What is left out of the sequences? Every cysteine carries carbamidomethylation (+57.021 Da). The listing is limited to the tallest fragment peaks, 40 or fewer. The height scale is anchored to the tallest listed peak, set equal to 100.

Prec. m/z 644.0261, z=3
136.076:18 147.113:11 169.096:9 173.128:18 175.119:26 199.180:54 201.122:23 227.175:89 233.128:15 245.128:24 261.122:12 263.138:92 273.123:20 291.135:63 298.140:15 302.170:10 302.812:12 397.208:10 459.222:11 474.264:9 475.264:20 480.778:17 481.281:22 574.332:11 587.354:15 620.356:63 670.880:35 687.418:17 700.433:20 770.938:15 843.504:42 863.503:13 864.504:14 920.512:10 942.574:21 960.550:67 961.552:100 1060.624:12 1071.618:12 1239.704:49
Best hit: [Acetyl]-TFVSITPAEVGVLVGKDR (prob. 80%)
Peaks accounted for:
136.076 18 ?
147.113 11 ?
169.096 9 internal-PA
173.128 18 internal-SI-CO
175.119 26 y1
199.180 54 ?
201.122 23 internal-SI
227.175 89 ?
233.128 15 ?
245.128 24 ?
261.122 12 ?
263.138 92 a2
273.123 20 b2-H2O
291.135 63 b2
298.140 15 internal-PAE
302.170 10 internal-SIT
302.812 12 ?
397.208 10 internal-PAEV
459.222 11 b4-H2O
474.264 9 ?
475.264 20 y4
480.778 17 ?
481.281 22 ?
574.332 11 y5
587.354 15 ?
620.356 63 y12²⁺
670.880 35 y13²⁺
687.418 17 y6
700.433 20 ?
770.938 15 y15²⁺
843.504 42 y8
863.503 13 ?
864.504 14 ?
920.512 10 ?
942.574 21 y9
960.550 67 ?
961.552 100 ?
1060.624 12 ?
1071.618 12 y10
1239.704 49 y12

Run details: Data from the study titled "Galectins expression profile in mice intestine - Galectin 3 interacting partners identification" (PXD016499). Organism(s): Mus musculus. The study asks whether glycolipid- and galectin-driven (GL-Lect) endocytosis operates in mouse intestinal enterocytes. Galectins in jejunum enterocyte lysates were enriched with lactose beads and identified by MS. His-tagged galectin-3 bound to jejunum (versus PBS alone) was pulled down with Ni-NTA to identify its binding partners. Sample conditions: strain: C57BL/6; material: jejunum enterocytes. The proteins had been digested by trypsin. These are HCD spectra.